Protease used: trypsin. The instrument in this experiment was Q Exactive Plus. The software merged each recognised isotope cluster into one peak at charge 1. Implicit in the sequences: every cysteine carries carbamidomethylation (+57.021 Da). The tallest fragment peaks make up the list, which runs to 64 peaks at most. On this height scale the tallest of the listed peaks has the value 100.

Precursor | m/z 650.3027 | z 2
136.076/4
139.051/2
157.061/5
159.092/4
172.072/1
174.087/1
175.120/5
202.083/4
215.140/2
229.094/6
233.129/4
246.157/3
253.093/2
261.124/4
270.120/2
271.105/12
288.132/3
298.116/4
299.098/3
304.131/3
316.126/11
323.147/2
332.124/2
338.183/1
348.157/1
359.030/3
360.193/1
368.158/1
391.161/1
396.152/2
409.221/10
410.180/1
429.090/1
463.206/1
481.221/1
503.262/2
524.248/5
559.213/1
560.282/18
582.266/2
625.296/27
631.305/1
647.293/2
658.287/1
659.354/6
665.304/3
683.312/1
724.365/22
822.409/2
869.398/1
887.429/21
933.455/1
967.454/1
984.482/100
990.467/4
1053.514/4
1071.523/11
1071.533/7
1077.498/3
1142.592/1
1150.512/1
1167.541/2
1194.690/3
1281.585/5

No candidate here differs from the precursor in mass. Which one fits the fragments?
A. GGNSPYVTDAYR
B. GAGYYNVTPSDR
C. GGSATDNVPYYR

Answer: A
A count of matched b and y ions gives 11 for A, 1 for B and 3 for C.

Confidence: high, 99%
Peak assignments: [(136.076, "imm Y"), (172.072, "internal GN"), (174.087, "internal NS-CO"), (175.120, "y1"), (202.083, "internal NS"), (229.094, "b3"), (233.129, "internal PY-CO"), (261.124, "internal PY"), (288.132, "a4"), (298.116, "b4-H2O"), (299.098, "b4-NH3"), (316.126, "b4"), (338.183, "y2"), (348.157, "internal SPY"), (360.193, "internal PYV"), (396.152, "b5-NH3"), (409.221, "y3"), (524.248, "y4"), (559.213, "b6-NH3"), (625.296, "y5"), (658.287, "b7-NH3"), (724.365, "y6"), (887.429, "y7"), (967.454, "y8-NH3"), (984.482, "y8"), (1071.523, "y9"), (1167.541, "y10-H2O")]